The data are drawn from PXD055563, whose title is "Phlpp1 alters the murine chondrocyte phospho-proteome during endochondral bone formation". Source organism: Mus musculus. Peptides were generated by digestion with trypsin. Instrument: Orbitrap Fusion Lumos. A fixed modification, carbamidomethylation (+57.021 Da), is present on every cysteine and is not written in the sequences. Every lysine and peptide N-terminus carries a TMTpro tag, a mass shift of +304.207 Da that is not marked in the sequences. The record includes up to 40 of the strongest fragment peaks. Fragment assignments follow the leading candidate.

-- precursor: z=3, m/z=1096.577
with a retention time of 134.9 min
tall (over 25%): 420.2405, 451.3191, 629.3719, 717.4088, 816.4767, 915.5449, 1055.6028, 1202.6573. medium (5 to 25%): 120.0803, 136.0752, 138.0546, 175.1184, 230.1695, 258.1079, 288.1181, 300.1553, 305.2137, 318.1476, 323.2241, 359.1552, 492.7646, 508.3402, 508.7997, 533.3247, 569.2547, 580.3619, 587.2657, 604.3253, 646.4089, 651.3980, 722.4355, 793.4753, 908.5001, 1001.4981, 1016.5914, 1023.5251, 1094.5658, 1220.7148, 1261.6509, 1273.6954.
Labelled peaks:
451.3191,y_1 +K
580.3619,y_2 +E
651.3980,y_3 +A
722.4355,y_4 +A
908.5001,y_6 +GE
1023.5251,y_7 +D
1094.5658,y_8 +A
420.2405,b_1 +D
604.3253,b_3 +PS
717.4088,b_4 +L
816.4767,b_5 +V
915.5449,b_6 +V
1016.5914,b_7 +T
1202.6573,b_9 +GE
1273.6954,b_10 +A
1055.6028,b_8-H2O
258.1079,int(GEA)
288.1181,int(TGE)
300.1553,int(ALD)
359.1552,int(TGEA)
120.0803,imm. F
305.2137,whole tag
Interpretation: DPSLVVTGEALDALFDVFADGEAAEK
ID confidence: 99%
Modified residues: only the fixed ones; Molecular formula: C135[13C]14H233N29[15N]4O49; Theoretical neutral mass: 3286.7106 Da; Bond coverage: 15 of 25; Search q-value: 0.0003; Protein: HEAT repeat-containing protein 3 (Heatr3, Q8BQM4); Protein positions: 593-618; Measured neutral mass: 3286.709 Da; Order taken from the database: P2-S3, G8-E9, L11-F18, G21-E22